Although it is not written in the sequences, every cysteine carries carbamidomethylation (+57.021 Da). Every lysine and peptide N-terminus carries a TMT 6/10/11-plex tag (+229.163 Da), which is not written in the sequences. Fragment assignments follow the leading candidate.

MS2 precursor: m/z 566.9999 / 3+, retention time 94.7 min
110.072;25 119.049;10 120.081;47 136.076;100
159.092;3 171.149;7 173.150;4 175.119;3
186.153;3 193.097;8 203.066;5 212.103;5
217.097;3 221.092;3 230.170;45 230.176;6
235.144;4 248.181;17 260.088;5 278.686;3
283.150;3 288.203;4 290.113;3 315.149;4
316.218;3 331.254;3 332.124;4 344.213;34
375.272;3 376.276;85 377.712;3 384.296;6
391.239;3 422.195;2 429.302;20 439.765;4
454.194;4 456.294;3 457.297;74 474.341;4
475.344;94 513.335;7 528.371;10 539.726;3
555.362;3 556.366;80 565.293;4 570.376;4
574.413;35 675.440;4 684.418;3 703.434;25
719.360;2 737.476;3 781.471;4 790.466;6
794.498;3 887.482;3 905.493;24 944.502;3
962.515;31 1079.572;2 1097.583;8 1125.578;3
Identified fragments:
| m/z | ion |
|---|---|
| 376.276 | y1 |
| 475.344 | y2 |
| 574.413 | y3 |
| 737.476 | y4 |
| 794.498 | y5 |
| 344.213 | b1 |
| 457.297 | b2 |
| 556.366 | b3 |
| 703.434 | b4 |
| 790.466 | b5 |
| 905.493 | b6 |
| 962.515 | b7 |
| 1125.578 | b8 |
| 887.482 | b6-H2O |
| 944.502 | b7-H2O |
| 316.218 | a1 |
| 429.302 | a2 |
| 528.371 | a3 |
| 675.440 | a4 |
| 1097.583 | a8 |
| 193.097 | internal GY-CO |
| 203.066 | internal SD |
| 221.092 | internal GY |
| 260.088 | internal SDG |
| 120.081 | imm F |
| 136.076 | imm Y |
| 230.170 | tag ion |
Interpretation: NLVFSDGYVVK (prob. 99%)
Mods: only the fixed ones; Theoretical neutral mass: 1697.9758 Da; Bonds covered: 10 of 10; From protein: Ribosomal protein S6 kinase alpha-1 (RPS6KA1, Q15418); Protein positions: 411-421; Protein's organism: Homo sapiens; Neutral mass: 1697.978 Da

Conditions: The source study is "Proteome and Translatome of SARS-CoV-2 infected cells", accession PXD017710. The biological material was derived from Homo sapiens. Experimental condition: run type: fraction series; material: cells; fraction: 6. Digest: trypsin. Run on Q Exactive HF, fragmented with HCD.